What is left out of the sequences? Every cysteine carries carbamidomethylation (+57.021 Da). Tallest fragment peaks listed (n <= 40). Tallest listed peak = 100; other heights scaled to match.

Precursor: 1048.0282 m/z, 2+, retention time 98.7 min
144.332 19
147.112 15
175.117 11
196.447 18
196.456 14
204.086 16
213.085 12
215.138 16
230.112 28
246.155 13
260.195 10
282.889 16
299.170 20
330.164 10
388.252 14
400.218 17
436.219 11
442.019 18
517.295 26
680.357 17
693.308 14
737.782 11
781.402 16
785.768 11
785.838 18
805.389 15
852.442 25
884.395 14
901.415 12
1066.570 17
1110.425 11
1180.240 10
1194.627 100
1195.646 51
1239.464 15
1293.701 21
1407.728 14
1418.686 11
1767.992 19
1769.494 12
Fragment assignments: 147.112 (y1 +K), 260.195 (y2 +L), 388.252 (y3 +Q), 517.295 (y4 +E), 680.357 (y5 +Y), 781.402 (y6 +T), 852.442 (y7 +A), 1066.570 (y9 +TI), 1194.627 (y11 +GA), 1293.701 (y12 +V), 1407.728 (y13 +N), 299.170 (b3 +AVQ), 400.218 (b4 +T), 901.415 (b8), 884.395 (b8-NH3), 215.138 (internal TI), 230.112 (internal QT)
Shortlist:
1) AVQTCQNVGATIATYEQLK 99%
Mods: only the fixed ones | Precursor mass error: +0.1 ppm | Bonds covered: 13 of 18 | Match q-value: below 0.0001 | Precursor neutral mass: 2094.042 Da | Residues the ladder does not order: A1-Q3, C5-Q6, G9-A10, T11-I12

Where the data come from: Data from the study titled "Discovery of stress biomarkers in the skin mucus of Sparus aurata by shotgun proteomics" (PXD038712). The origin of the sample is Sparus aurata. Recorded for this sample: material: skin mucus; treatment: hypoxia. Protein cleavage by trypsin. Acquisition was done on Q Exactive.